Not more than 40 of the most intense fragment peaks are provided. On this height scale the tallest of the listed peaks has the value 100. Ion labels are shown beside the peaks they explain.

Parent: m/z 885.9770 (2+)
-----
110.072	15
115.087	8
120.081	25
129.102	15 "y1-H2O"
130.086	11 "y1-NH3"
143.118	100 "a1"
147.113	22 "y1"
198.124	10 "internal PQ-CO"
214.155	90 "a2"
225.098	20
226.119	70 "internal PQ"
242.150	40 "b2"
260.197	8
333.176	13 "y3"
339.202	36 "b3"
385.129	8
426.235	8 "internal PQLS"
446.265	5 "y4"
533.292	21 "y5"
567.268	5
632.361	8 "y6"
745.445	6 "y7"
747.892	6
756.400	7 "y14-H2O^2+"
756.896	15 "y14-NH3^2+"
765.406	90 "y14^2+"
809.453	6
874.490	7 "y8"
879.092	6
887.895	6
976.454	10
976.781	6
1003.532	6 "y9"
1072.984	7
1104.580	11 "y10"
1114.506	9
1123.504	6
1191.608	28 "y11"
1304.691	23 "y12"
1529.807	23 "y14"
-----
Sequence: [Carbamidomethyl]-IAPQLSTEELVSLGEK - 75%; or something else - 25%
Measured neutral mass: 1769.939 Da

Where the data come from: Source species: Homo sapiens. Experimental condition: material: blood plasma; clinical group: intubated premature infant with lung injury. Protein digestion was performed with trypsin. For these measurements the instrument was Q Exactive and fragmentation was done by HCD.